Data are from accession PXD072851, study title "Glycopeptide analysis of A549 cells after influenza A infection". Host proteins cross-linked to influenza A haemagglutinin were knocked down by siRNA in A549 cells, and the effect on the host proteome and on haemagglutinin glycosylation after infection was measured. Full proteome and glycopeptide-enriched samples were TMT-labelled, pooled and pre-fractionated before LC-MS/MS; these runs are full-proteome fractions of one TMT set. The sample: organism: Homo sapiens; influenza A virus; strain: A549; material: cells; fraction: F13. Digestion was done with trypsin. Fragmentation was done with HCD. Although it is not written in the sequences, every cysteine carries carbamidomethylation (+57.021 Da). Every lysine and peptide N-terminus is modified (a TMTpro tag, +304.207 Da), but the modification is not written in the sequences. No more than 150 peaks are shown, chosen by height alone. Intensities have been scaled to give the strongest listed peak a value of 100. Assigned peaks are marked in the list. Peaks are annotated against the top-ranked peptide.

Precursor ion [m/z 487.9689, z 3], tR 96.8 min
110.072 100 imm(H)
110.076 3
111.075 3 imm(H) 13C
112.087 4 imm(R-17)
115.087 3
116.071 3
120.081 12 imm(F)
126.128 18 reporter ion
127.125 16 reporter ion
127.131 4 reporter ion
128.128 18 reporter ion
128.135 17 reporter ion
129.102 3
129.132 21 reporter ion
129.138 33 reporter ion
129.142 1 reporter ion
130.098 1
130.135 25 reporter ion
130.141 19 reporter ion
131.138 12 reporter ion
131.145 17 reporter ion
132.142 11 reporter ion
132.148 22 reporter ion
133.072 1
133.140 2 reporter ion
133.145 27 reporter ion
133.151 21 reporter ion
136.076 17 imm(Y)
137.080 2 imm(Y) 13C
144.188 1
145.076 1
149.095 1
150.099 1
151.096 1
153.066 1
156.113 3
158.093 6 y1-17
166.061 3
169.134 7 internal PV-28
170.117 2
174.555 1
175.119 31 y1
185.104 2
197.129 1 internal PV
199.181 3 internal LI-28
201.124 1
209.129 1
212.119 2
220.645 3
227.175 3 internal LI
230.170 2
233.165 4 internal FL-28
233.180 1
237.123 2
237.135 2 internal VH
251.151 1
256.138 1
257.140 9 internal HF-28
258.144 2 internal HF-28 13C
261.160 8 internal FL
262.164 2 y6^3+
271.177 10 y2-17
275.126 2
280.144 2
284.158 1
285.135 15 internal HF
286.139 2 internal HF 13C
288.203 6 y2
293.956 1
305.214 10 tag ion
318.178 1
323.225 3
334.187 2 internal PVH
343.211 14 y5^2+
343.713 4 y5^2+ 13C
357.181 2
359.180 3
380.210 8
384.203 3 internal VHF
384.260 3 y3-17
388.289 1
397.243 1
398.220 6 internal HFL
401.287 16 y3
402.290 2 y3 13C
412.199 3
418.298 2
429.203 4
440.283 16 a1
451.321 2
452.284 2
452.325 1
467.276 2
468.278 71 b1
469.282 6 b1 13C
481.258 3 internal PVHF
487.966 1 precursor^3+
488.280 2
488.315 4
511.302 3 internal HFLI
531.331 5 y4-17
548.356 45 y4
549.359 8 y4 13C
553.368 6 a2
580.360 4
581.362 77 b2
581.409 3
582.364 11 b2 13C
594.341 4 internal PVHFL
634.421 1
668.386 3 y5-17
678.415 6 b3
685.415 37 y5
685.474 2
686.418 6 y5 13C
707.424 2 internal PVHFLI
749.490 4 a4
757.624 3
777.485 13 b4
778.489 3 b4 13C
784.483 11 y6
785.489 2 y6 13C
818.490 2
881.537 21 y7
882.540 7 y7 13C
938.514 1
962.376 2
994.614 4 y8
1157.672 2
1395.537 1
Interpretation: YLPVHFLIR
Confidence: 99%
Modifications: only the fixed ones
Calculated mass: 1460.8828 Da
Explained intensity: 89%
Cleavages seen: 8 of 8
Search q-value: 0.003
Protein match: Endoplasmic reticulum metallopeptidase 1 (ERMP1, Q7Z2K6)
Organism: Homo sapiens
Precursor neutral mass: 1460.885 Da
Termini: one end was not made by the enzyme